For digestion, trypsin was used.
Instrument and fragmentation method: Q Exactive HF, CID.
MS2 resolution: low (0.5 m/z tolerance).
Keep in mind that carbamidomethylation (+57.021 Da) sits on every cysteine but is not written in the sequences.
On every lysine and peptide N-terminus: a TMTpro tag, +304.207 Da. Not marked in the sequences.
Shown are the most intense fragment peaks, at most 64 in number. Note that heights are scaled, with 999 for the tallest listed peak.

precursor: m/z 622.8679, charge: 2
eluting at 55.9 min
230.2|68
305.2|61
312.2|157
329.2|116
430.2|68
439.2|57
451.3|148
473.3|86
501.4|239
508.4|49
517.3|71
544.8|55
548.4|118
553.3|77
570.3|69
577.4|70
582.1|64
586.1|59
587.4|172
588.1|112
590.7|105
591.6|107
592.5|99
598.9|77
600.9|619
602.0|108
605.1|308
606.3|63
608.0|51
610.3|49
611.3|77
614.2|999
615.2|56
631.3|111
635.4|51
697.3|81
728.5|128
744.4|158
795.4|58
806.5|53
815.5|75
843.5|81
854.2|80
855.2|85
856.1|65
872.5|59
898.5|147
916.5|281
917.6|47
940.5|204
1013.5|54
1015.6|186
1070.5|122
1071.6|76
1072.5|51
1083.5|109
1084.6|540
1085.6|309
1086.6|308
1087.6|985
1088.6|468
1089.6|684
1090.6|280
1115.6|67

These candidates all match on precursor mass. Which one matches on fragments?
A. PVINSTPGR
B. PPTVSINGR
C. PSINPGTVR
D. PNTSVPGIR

Chosen: A (PVINSTPGR).

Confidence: 0.99
Fragment assignments: y3-NH3 at 312.2, y3 at 329.2, y4 at 430.2, a2 at 473.3, b2 at 501.4, y5 at 517.3, precursor-H2O(2+) at 614.2, y6 at 631.3, b4 at 728.5, y7 at 744.4, b5 at 815.5, y8 at 843.5, b6-H2O at 898.5, b6 at 916.5, b6 iso1 at 917.6, b7 at 1013.5, b8 at 1070.5, b8 iso1 at 1071.6